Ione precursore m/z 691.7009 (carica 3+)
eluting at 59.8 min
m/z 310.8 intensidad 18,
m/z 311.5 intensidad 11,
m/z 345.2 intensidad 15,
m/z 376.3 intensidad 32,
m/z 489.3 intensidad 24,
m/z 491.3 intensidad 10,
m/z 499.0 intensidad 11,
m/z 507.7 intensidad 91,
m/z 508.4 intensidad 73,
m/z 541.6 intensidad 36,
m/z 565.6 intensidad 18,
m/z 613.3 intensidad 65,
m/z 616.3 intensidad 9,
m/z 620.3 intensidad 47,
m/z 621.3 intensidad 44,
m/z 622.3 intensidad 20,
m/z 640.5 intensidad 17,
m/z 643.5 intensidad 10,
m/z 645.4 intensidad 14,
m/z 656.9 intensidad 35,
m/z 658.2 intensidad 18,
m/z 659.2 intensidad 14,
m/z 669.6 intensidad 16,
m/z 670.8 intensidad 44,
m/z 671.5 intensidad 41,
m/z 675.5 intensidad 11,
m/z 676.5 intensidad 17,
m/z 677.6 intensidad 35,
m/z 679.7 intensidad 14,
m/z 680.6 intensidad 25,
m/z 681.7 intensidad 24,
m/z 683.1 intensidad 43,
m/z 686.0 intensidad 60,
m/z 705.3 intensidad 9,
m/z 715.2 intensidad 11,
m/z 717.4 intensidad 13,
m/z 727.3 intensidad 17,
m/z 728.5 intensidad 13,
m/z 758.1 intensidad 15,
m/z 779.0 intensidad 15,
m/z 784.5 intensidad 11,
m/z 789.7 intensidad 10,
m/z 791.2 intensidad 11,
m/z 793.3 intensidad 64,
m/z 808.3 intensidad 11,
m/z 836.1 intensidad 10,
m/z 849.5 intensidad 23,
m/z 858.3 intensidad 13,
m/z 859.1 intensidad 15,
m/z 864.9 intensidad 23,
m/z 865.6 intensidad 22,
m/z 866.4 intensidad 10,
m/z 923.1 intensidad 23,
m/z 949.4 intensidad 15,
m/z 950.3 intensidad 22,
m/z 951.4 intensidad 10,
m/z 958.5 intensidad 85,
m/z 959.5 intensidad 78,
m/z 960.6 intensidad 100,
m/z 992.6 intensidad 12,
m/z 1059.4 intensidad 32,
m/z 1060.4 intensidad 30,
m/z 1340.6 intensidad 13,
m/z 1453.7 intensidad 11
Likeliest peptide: [TMT6plex]-DNWISVDSVTSEIK[TMT6plex] with a sodium ion in place of a proton (+21.982 Da); the site is not settled
Match confidence: strong, 90%
Alternative assignments: nothing close
From protein: Desmoglein-2 (DSG2, Q14126)
Position in protein: 435-448
Organism: Homo sapiens
Neutral mass: 2072.081 Da
Explained peaks:
m/z 310.8 intensidad 18 n/a,
m/z 311.5 intensidad 11 n/a,
m/z 345.2 intensidad 15 b1,
m/z 376.3 intensidad 32 y1,
m/z 489.3 intensidad 24 y2,
m/z 491.3 intensidad 10 n/a,
m/z 499.0 intensidad 11 n/a,
m/z 507.7 intensidad 91 y7²⁺,
m/z 508.4 intensidad 73 n/a,
m/z 541.6 intensidad 36 n/a,
m/z 565.6 intensidad 18 y8²⁺,
m/z 613.3 intensidad 65 n/a,
m/z 616.3 intensidad 9 n/a,
m/z 620.3 intensidad 47 n/a,
m/z 621.3 intensidad 44 n/a,
m/z 622.3 intensidad 20 n/a,
m/z 640.5 intensidad 17 y3,
m/z 643.5 intensidad 10 n/a,
m/z 645.4 intensidad 14 b3,
m/z 656.9 intensidad 35 n/a,
m/z 658.2 intensidad 18 y10²⁺,
m/z 659.2 intensidad 14 n/a,
m/z 669.6 intensidad 16 n/a,
m/z 670.8 intensidad 44 n/a,
m/z 671.5 intensidad 41 n/a,
m/z 675.5 intensidad 11 n/a,
m/z 676.5 intensidad 17 n/a,
m/z 677.6 intensidad 35 n/a,
m/z 679.7 intensidad 14 n/a,
m/z 680.6 intensidad 25 n/a,
m/z 681.7 intensidad 24 n/a,
m/z 683.1 intensidad 43 n/a,
m/z 686.0 intensidad 60 prec-H2O³⁺,
m/z 705.3 intensidad 9 n/a,
m/z 715.2 intensidad 11 y11²⁺,
m/z 717.4 intensidad 13 b11²⁺,
m/z 727.3 intensidad 17 y4,
m/z 728.5 intensidad 13 n/a,
m/z 758.1 intensidad 15 n/a,
m/z 779.0 intensidad 15 n/a,
m/z 784.5 intensidad 11 n/a,
m/z 789.7 intensidad 10 n/a,
m/z 791.2 intensidad 11 n/a,
m/z 793.3 intensidad 64 b12²⁺,
m/z 808.3 intensidad 11 y12²⁺,
m/z 836.1 intensidad 10 n/a,
m/z 849.5 intensidad 23 b13²⁺,
m/z 858.3 intensidad 13 n/a,
m/z 859.1 intensidad 15 n/a,
m/z 864.9 intensidad 23 y13²⁺,
m/z 865.6 intensidad 22 n/a,
m/z 866.4 intensidad 10 n/a,
m/z 923.1 intensidad 23 n/a,
m/z 949.4 intensidad 15 n/a,
m/z 950.3 intensidad 22 n/a,
m/z 951.4 intensidad 10 n/a,
m/z 958.5 intensidad 85 n/a,
m/z 959.5 intensidad 78 n/a,
m/z 960.6 intensidad 100 n/a,
m/z 992.6 intensidad 12 n/a,
m/z 1059.4 intensidad 32 b7,
m/z 1060.4 intensidad 30 n/a,
m/z 1340.6 intensidad 13 n/a,
m/z 1453.7 intensidad 11 n/a

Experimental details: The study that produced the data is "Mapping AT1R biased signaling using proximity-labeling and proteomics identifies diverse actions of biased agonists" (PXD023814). The sample was obtained from Homo sapiens. Sample details: material: cells (streptavidin-enriched proximity-labeled proteins); genotype: doxycycline-inducible AT1R-APEX overexpression; extract: biotin-streptavidin enrichment; method: TMT multiplexed labeling, Orbitrap. Proteolysis was carried out with trypsin. Fragmentation mode: CID. Fragment tolerance: 0.5 m/z.